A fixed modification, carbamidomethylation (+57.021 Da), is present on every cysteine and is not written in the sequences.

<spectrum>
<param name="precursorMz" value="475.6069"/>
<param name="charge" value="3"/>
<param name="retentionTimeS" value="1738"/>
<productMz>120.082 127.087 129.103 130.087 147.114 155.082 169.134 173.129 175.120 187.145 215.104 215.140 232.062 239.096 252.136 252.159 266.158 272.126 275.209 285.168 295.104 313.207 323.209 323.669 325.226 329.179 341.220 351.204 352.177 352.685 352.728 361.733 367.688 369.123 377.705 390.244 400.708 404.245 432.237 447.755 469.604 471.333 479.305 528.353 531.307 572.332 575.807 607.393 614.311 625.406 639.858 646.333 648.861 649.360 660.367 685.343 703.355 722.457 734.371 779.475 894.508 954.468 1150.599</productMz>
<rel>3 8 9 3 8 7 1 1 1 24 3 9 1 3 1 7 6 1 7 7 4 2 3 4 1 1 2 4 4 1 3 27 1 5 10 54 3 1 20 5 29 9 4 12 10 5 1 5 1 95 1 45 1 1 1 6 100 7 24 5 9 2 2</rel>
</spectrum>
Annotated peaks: {"147.114": "y1 +K", "275.209": "y2 +K", "471.333": "y4 +PV", "528.353": "y5 +G", "625.406": "y6 +P", "313.207": "y6(2+)", "722.457": "y7 +P", "361.733": "y7(2+)", "779.475": "y8 +G", "390.244": "y8(2+)", "894.508": "y9 +D", "447.755": "y9(2+)", "285.168": "b2 +RQ", "432.237": "b3 +F", "531.307": "b4 +V", "266.158": "b4(2+)", "646.333": "b5 +D", "323.669": "b5(2+)", "703.355": "b6 +G", "352.177": "b6(2+)", "400.708": "b7(2+) +P", "1150.599": "b11", "575.807": "b11(2+)", "639.858": "b12(2+) +K", "129.103": "y1-H2O", "130.087": "y1-NH3", "685.343": "b6-H2O", "404.245": "a3", "469.604": "parent-H2O(3+)", "127.087": "internal GP-CO", "155.082": "internal GP", "215.104": "internal VD", "252.136": "internal GPP", "272.126": "internal VDG", "325.226": "internal PVK", "351.204": "internal PGPV", "120.082": "imm(F)"}
Candidates: {"RQFVDGPPGPVKK": 0.99}
Mods: none
Monoisotopic mass: 1423.7936 Da
Mass error: +3.7 ppm
Matched intensity: 81%
Bonds covered: 10 of 12
Source protein: Rac GTPase-activating protein 1 (RACGAP1, Q9H0H5)
Protein positions: 188-200
Observed mass: 1423.799 Da
Stretches of unproven order: R1-Q2, P10-V11

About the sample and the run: Taxon: Homo sapiens. Acquired with HCD fragmentation.